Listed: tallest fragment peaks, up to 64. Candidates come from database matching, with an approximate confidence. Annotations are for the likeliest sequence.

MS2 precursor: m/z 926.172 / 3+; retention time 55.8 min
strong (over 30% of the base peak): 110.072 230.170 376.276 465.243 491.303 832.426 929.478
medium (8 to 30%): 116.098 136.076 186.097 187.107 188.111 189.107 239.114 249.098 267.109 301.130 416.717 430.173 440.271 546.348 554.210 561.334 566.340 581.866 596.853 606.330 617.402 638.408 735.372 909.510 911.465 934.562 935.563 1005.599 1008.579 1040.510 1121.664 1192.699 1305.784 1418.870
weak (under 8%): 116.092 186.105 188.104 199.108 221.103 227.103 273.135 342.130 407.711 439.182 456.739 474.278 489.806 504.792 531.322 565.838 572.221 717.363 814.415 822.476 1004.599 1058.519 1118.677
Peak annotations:
376.276: y1
491.303: y2
606.330: y3
735.372: y4
832.426: y5
416.717: y5++
929.478: y6
465.243: y6++
1058.519: y7
440.271: b3++
1008.579: b4
504.792: b4++
1121.664: b5
561.334: b5++
1192.699: b6
596.853: b6++
1305.784: b7
1418.870: b8
474.278: y2-NH3
717.363: y4-H2O
814.415: y5-H2O
407.711: y5-H2O++
911.465: y6-H2O
1040.510: y7-H2O
199.108: EP-CO internal
227.103: EP internal
239.114: HE-CO internal
249.098: HE-H2O internal
267.109: HE internal
273.135: YH-CO internal
301.130: YH internal
342.130: PED internal
430.173: YHE internal
439.182: PPED internal
554.210: PPEDD internal
110.072: Imm-H
136.076: Imm-Y
230.170: whole tag
Candidate peptides:
1. [TMT6plex]-K[TMT6plex]YEELALLYHEPPEDDK[TMT6plex] (likely, 75%)

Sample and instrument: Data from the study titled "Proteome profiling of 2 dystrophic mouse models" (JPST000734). The sample was taken from Mus musculus. Experimental condition: strain: C57BL/6 background; material: tibialis anterior muscle; health: mixed: healthy and Duchenne muscular dystrophy models; time: 16 weeks of age; multiplexed genotypes: wild type, mdx, mdx52 (3 mice each); fraction: IEF fraction 61. The digest was prepared with trypsin. These are HCD spectra acquired on Q Exactive.